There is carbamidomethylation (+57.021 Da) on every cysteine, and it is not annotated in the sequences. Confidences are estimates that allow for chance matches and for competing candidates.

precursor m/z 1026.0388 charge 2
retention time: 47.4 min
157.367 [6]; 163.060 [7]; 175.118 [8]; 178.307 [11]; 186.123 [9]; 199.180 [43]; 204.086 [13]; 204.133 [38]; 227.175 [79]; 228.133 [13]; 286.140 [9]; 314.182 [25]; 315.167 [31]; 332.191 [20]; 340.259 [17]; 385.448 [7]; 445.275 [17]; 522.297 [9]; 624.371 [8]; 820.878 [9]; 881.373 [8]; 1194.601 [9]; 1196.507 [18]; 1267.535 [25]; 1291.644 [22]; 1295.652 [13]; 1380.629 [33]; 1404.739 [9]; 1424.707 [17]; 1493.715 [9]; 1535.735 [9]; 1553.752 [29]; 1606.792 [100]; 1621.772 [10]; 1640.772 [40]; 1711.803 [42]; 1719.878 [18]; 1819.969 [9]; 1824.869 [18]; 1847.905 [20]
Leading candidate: LLIASEETYRDLSN(+0.98)IQGK
Probability correct: 0.99
Mods: deamidation on N14; Monoisotopic mass: 2050.0583 Da; Matched intensity: 76%; Measured neutral mass: 2050.063 Da; Order taken from the database: Y9-D11, S13-N14, G17-K18
What each peak is: 204.133 [y2] | 332.191 [y3] | 445.275 [y4] | 1194.601 [y10] | 1295.652 [y11] | 1424.707 [y12] | 1553.752 [y13] | 1640.772 [y14] | 820.878 [y14(2+)] | 1711.803 [y15] | 1824.869 [y16] | 227.175 [b2] | 340.259 [b3] | 1291.644 [b11] | 1404.739 [b12] | 1606.792 [b14] | 1719.878 [b15] | 1847.905 [b16] | 186.123 [y2-H2O] | 314.182 [y3-H2O] | 315.167 [y3-NH3] | 1535.735 [y13-H2O] | 199.180 [a2]

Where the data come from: Enzyme used for proteolysis: trypsin. Spectra from Orbitrap Fusion Lumos.